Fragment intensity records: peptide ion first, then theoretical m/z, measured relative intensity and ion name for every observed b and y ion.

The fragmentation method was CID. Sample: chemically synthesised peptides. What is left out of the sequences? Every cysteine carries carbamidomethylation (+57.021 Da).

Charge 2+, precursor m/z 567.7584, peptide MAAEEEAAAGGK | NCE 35
203.085 : 20 (b2)
204.134 : 3 (y2)
261.156 : 14 (y3)
274.122 : 18 (b3)
332.193 : 17 (y4)
403.165 : 35 (b4)
466.720 : 16 (y10^2)
474.267 : 19 (y6)
502.238 : 5 (y11^2)
532.207 : 12 (b5)
603.310 : 34 (y7)
661.250 : 8 (b6)
732.287 : 67 (b7)
803.324 : 10 (b8)
861.395 : 41 (y9)
874.361 : 13 (b9)
931.383 : 4 (b10)
932.432 : 100 (y10)
988.404 : 2 (b11)
1003.469 : 22 (y11)

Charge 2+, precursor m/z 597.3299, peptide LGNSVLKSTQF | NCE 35
285.156 : 6 (b3)
294.145 : 10 (y2)
356.721 : 1 (b7^2)
372.188 : 6 (b4)
395.193 : 6 (y3)
450.761 : 4 (b9^2)
455.256 : 4 (y8^2)
471.256 : 23 (b5)
482.225 : 11 (y4)
512.277 : 12 (y9^2)
514.790 : 30 (b10^2)
540.788 : 11 (y10^2)
584.340 : 16 (b6)
610.320 : 30 (y5)
712.435 : 13 (b7)
723.404 : 100 (y6)
799.467 : 7 (b8)
822.472 : 19 (y7)
900.515 : 21 (b9)
909.504 : 9 (y8)
1023.547 : 2 (y9)
1028.573 : 12 (b10)
1080.568 : 2 (y10)

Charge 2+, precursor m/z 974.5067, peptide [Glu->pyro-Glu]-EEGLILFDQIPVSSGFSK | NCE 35
411.187 : 8 (b4)
438.235 : 2 (y4)
524.271 : 21 (b5)
525.267 : 9 (y5)
612.299 : 16 (y6)
637.356 : 23 (b6)
769.417 : 5 (y14^2)
784.424 : 15 (b7)
808.420 : 100 (y8)
854.469 : 3 (y16^2)
899.451 : 2 (b8)
921.504 : 11 (y9)
1027.510 : 5 (b9)
1049.563 : 4 (y10)
1140.594 : 82 (b10)
1164.589 : 28 (y11)
1311.658 : 18 (y12)
1336.715 : 3 (b12)
1423.747 : 1 (b13)
1424.742 : 15 (y13)

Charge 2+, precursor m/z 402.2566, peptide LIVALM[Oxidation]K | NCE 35
147.113 : 5 (y1)
227.175 : 22 (b2)
289.173 : 2 (y5^2)
294.148 : 7 (y2)
345.715 : 9 (y6^2)
397.281 : 10 (b4)
407.232 : 5 (y3)
510.365 : 10 (b5)
577.338 : 100 (y5)
657.400 : 8 (b6)
690.422 : 15 (y6)

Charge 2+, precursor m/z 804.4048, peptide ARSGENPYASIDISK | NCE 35
234.145 : 8 (y2)
315.178 : 3 (b3)
347.229 : 27 (y3)
372.199 : 2 (b4)
438.204 : 4 (b8^2)
448.740 : 3 (y8^2)
462.256 : 26 (y4)
473.723 : 6 (b9^2)
497.266 : 2 (y9^2)
501.242 : 17 (b5)
517.239 : 9 (b10^2)
554.288 : 6 (y10^2)
573.781 : 2 (b11^2)
575.340 : 17 (y5)
615.284 : 35 (b6)
618.809 : 3 (y11^2)
631.294 : 13 (b12^2)
647.320 : 15 (y12^2)
662.372 : 31 (y6)
687.836 : 7 (b13^2)
690.836 : 20 (y13^2)
712.337 : 7 (b7)
731.352 : 9 (b14^2)
733.409 : 23 (y7)
768.886 : 15 (y14^2)
875.401 : 19 (b8)
896.472 : 2 (y8)
946.438 : 47 (b9)
993.525 : 29 (y9)
1033.470 : 19 (b10)
1107.568 : 19 (y10)
1146.554 : 34 (b11)
1236.611 : 2 (y11)
1261.581 : 100 (b12)
1293.632 : 2 (y12)
1374.665 : 47 (b13)
1380.664 : 6 (y13)
1461.697 : 15 (b14)